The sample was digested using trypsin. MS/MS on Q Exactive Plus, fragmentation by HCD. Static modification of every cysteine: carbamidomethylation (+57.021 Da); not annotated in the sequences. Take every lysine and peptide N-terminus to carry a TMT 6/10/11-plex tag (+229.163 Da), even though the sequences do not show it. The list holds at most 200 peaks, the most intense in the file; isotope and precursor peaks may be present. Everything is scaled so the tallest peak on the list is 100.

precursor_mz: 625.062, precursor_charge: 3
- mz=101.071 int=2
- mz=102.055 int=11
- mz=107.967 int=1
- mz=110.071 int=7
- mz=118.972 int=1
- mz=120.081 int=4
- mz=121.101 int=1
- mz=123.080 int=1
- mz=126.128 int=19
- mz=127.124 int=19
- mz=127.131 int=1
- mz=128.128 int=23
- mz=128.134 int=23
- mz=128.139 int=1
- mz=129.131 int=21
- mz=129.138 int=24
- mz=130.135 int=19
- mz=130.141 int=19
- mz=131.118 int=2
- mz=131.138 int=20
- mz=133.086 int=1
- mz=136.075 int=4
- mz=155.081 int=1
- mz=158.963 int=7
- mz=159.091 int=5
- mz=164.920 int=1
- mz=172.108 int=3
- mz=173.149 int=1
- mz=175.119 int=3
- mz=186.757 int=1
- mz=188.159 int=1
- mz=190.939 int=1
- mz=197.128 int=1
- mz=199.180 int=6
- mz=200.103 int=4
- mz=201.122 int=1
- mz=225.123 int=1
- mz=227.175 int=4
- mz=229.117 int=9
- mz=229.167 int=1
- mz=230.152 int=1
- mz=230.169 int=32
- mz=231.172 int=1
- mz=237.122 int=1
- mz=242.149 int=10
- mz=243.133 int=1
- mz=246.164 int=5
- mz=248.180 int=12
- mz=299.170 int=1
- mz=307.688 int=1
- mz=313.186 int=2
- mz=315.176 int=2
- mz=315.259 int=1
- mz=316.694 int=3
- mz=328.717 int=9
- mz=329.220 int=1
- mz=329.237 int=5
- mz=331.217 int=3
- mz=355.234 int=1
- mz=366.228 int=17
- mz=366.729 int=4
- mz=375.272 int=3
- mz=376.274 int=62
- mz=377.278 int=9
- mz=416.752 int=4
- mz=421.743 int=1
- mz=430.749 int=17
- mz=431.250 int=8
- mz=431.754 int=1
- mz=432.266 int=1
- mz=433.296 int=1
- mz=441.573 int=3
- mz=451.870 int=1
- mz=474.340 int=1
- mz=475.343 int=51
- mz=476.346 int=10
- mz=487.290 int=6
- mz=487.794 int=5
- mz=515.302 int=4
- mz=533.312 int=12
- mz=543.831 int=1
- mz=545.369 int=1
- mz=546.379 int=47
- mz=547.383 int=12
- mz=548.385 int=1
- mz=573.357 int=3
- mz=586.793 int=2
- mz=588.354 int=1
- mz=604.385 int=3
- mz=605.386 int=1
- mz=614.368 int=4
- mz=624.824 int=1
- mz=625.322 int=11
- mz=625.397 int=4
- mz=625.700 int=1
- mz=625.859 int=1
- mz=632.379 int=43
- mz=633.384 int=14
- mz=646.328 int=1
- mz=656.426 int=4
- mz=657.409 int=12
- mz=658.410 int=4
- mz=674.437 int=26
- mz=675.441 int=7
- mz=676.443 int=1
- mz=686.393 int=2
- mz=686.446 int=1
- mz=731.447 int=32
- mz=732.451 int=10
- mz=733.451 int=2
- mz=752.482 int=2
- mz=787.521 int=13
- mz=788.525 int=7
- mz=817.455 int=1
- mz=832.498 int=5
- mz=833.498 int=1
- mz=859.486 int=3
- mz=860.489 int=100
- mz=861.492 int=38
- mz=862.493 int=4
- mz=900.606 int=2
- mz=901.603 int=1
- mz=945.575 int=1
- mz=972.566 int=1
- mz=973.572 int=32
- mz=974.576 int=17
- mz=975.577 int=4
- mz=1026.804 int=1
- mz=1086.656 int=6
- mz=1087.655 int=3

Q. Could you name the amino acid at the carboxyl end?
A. Lysine, written K.

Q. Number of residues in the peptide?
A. It contains 13 residues.

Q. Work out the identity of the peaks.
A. 376.274 y1 +K, 475.343 y2 +V, 546.379 y3 +A, 674.437 y4 +Q, 787.521 y5 +L, 900.606 y6 +I, 331.217 b1 +T, 432.266 b2 +T, 533.312 b3 +T, 632.379 b4 +V, 731.447 b5 +V, 860.489 b6 +E, 973.572 b7 +I, 1086.656 b8 +I, 656.426 y4-H2O, 657.409 y4-NH3, 515.302 b3-H2O, 614.368 b4-H2O, 604.385 a4, 832.498 a6, 945.575 a7, 172.108 internal QA-CO, 199.180 internal II-CO, 200.103 internal QA, 201.122 internal TV, 225.123 internal EI-H2O, 227.175 internal II, 229.117 internal VE, 242.149 internal LQ, 243.133 internal EI, 299.170 internal QAV, 313.186 internal LQA, 355.234 internal ILQ, 101.071 immonium Q, 102.055 immonium E, 230.169 cleaved tag, 126.128 reporter ion, 127.124 reporter ion, 127.131 reporter ion, 128.128 reporter ion, 128.134 reporter ion, 128.139 reporter ion, 129.131 reporter ion, 129.138 reporter ion, 130.135 reporter ion, 130.141 reporter ion, 131.138 reporter ion, 231.172 cleaved tag isotope, 377.278 y1 isotope, 476.346 y2 isotope, 547.383 y3 isotope, 548.385 y3 2nd isotope, 605.386 a4 isotope, 633.384 b4 isotope, 658.410 y4-NH3 isotope, 675.441 y4 isotope, 676.443 y4 2nd isotope, 732.451 b5 isotope, 733.451 b5 2nd isotope, 788.525 y5 isotope, 833.498 a6 isotope, 861.492 b6 isotope, 862.493 b6 2nd isotope, 901.603 y6 isotope, 974.576 b7 isotope, 975.577 b7 2nd isotope, 1087.655 b8 isotope

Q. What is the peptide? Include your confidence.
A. TTTVVEIILQAVK
Confidence: secure

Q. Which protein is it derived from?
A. DNA-binding protein SMUBP-2 (Ighmbp2, P40694), residues 220 to 232.